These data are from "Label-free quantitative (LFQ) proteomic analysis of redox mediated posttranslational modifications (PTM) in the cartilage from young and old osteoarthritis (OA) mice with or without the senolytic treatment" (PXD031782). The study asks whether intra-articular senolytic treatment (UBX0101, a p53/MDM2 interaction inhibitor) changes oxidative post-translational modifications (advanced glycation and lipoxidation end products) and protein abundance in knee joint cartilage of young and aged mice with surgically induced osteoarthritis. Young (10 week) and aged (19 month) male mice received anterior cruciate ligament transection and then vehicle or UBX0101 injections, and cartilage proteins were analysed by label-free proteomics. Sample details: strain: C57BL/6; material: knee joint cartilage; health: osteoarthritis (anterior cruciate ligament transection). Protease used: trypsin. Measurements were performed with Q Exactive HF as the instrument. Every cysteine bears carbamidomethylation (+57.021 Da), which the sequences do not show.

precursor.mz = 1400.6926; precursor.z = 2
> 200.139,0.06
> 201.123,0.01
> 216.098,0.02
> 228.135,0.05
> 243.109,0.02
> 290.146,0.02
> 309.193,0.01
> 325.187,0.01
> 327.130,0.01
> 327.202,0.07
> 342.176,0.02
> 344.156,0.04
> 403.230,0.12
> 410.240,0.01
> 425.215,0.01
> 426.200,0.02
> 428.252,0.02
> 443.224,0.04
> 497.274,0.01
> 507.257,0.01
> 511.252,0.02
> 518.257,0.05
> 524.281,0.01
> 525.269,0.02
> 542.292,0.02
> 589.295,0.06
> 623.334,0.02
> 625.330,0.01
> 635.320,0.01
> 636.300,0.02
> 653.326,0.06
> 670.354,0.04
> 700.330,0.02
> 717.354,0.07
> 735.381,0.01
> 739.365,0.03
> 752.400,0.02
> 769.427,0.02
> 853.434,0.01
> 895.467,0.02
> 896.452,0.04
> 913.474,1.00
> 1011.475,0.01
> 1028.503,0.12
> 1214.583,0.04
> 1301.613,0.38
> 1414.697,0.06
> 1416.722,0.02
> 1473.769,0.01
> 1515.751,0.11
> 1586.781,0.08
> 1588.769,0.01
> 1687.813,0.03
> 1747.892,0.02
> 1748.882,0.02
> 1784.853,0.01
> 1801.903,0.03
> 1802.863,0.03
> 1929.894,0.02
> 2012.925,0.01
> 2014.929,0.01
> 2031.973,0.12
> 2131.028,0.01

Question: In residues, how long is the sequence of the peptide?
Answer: 25 residues long.

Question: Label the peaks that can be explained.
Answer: 290.146 -> y2; 403.230 -> y3; 518.257 -> y4; 589.295 -> y5; 717.354 -> y6; 913.474 -> y8; 1028.503 -> y9; 1301.613 -> y11; 1414.697 -> y12; 1515.751 -> y13; 1687.813 -> y15; 2031.973 -> y18; 2131.028 -> y19; 228.135 -> b2; 327.202 -> b3; 428.252 -> b4; 542.292 -> b5; 670.354 -> b6; 769.427 -> b7; 1586.781 -> b15; 700.330 -> y6-NH3; 895.467 -> y8-H2O; 896.452 -> y8-NH3; 1011.475 -> y9-NH3; 1784.853 -> y16-NH3; 2014.929 -> y18-NH3; 309.193 -> b3-H2O; 410.240 -> b4-H2O; 524.281 -> b5-H2O; 525.269 -> b5-NH3; 653.326 -> b6-NH3; 752.400 -> b7-NH3; 853.434 -> b8-NH3; 200.139 -> a2; 201.123 -> int VT; 216.098 -> int TN; 243.109 -> int NQ; 325.187 -> int PVQ; 342.176 -> int NQV; 344.156 -> int TNQ; 443.224 -> int VTNQ; 511.252 -> int PVQAD

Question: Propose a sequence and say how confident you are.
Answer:
* NLVTNQVTENTATISWDPVQADIDR (prob. 99%)

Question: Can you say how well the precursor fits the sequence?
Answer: Compared with the calculated m/z (1400.6910), the error amounts to +1.1 ppm.

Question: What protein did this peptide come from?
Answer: Tenascin-N (Tnn, Q80Z71), residues 1064 to 1088.

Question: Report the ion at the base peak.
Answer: Ion: y8. m/z: 913.474. Corresponds to the last 8 residues (PVQADIDR), charge 1+.